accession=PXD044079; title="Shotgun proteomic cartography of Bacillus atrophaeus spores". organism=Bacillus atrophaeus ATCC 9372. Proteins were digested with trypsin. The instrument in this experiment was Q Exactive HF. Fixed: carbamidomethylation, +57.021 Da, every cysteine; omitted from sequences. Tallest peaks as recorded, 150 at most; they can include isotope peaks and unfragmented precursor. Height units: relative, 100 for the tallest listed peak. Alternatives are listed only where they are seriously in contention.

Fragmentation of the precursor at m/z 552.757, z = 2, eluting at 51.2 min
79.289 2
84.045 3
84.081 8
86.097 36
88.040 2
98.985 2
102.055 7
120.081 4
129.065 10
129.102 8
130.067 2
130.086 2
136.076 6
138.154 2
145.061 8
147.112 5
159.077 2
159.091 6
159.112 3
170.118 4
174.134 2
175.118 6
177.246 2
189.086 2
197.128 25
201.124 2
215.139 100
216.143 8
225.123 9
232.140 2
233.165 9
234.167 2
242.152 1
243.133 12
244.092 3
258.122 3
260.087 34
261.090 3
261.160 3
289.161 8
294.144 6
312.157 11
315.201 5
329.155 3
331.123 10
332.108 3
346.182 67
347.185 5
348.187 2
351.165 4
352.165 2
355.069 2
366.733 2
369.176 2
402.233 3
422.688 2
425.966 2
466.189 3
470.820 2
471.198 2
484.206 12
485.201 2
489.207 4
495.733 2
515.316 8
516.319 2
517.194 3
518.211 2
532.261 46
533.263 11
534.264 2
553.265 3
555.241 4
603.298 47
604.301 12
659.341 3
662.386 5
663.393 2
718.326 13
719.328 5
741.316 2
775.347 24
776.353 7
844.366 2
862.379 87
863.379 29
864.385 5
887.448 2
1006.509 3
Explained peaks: y1 +R at 175.118, y2 +G at 232.140, y3 +G at 289.161, y4 +G at 346.182, y5 +W at 532.261, y6 +A at 603.298, y7 +D at 718.326, y8 +G at 775.347, y9 +S at 862.379, b2 +EI at 243.133, y4-NH3 at 329.155, y5-NH3++ at 258.122, y9-H2O at 844.366, y9-H2O++ at 422.688, b2-H2O at 225.123, b3-H2O at 312.157, b4-H2O at 369.176, b5-H2O at 484.206, b6-H2O at 555.241, b7-H2O at 741.316, a1 at 102.055, a2 at 215.139, internal-SG at 145.061, internal-IS at 201.124, internal-GDA at 244.092, internal-SGD at 260.087, internal-SGDA at 331.123, immonium E-H2O at 84.045, immonium L/I at 86.097, immonium D at 88.040, immonium W at 159.091, a2 13C at 216.143, internal-SGD 13C at 261.090, y4 13C at 347.185, y4 13C2 at 348.187, y5 13C at 533.263, y5 13C2 at 534.264, y6 13C at 604.301, y7 13C at 719.328, y8 13C at 776.353, y9 13C at 863.379, y9 13C2 at 864.385
Best candidate: EISGDAWGGGR (confidence 0.99)
Modified residues: none
Elemental formula: C46H69N15O17
Bond coverage: 9 of 10
Protein match: Quinol oxidase subunit 1 (BATR1942_17000, A0ABN3ZGD9)
Position in protein: 523-533
Protein's organism: Bacillus atrophaeus
Observed mass: 1103.499 Da
Stretches of unproven order: E1-I2